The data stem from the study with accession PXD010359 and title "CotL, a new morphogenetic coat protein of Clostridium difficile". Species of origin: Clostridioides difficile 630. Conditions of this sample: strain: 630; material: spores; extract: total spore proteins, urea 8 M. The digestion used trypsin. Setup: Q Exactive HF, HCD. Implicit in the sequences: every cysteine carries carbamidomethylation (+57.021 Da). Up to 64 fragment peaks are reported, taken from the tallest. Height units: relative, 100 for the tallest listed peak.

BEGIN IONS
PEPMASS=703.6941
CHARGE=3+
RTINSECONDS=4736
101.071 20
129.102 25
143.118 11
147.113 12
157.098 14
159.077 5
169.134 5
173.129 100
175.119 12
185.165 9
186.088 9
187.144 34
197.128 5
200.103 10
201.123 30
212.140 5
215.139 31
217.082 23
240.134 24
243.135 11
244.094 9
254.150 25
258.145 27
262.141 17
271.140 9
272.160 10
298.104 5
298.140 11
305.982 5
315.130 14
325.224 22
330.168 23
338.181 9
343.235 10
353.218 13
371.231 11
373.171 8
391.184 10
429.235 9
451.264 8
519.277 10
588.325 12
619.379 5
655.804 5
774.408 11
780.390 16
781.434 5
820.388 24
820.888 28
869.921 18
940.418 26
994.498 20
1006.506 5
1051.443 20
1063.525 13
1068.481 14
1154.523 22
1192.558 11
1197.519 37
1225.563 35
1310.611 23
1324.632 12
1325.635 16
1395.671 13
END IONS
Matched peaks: 1197.519 y10 | 820.888 y14++ 13C | 258.145 b3 | 940.418 y8 | 129.102 a2 | 254.150 internal-GTL-H2O | 240.134 b3-H2O | 820.388 y14++ | 330.168 internal-SEI | 1310.611 y11 | 1051.443 y9-NH3 | 101.071 imm. Q | 869.921 y15++ | 262.141 y2 | 780.390 y7 | 157.098 b2 | 1068.481 y9 | 353.218 b4-H2O | 147.113 y1 | 371.231 b4 | 272.160 internal-GTL | 519.277 y4 | 343.235 a4 | 391.184 y3 | 429.235 internal-LVSE | 373.171 y3-H2O | 655.804 y11++
Matches:
  VGTLVSEIIEQCGGFKEDK - 90%
PTMs: only the fixed ones | Calculated mass: 2108.0460 Da | Observed mass: 2108.060 Da | Stretches of unproven order: V1-G2, S6-I8, G13-F15